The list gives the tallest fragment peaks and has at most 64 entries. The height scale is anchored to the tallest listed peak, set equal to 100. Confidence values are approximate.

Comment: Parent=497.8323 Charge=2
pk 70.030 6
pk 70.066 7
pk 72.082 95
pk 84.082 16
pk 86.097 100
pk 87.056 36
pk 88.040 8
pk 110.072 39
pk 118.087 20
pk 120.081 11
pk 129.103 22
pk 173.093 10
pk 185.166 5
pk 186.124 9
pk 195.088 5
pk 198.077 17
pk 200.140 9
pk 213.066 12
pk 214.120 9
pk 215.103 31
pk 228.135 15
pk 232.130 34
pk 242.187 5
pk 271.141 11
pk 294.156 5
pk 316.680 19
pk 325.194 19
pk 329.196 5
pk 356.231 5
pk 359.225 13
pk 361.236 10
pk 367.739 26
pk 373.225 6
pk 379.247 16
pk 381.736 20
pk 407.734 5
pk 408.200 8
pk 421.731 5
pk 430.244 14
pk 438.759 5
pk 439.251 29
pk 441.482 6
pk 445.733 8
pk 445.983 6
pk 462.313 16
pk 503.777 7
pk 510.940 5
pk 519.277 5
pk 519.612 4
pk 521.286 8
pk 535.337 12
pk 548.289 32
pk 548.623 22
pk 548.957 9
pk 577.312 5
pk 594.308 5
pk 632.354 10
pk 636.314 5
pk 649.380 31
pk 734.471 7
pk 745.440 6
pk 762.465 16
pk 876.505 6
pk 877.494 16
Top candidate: KLHGGKKKV
Conf.: outside chance, 30%
Alternative assignments: KLHRKLTV [outside chance, 20%]
Neutral mass: 993.650 Da
Fragment assignments, taking the likeliest candidate: Imm-V at 72.082 | Imm-K-NH3 at 84.082 | Imm-L/I at 86.097 | Imm-H at 110.072 | y1 at 118.087 | b2 at 242.187 | b3-H2O at 361.236 | b3 at 379.247

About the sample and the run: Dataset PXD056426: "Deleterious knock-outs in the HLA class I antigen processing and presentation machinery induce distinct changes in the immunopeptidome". The sample was taken from Homo sapiens. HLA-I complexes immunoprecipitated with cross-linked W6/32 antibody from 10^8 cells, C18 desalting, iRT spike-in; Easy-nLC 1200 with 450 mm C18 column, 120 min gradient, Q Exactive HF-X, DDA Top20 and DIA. The sample: strain: HAP1; material: cultured cells; extract: HLA class I immunopeptides (W6/32 immunoprecipitation). Digestion enzyme: none used. These are HCD spectra.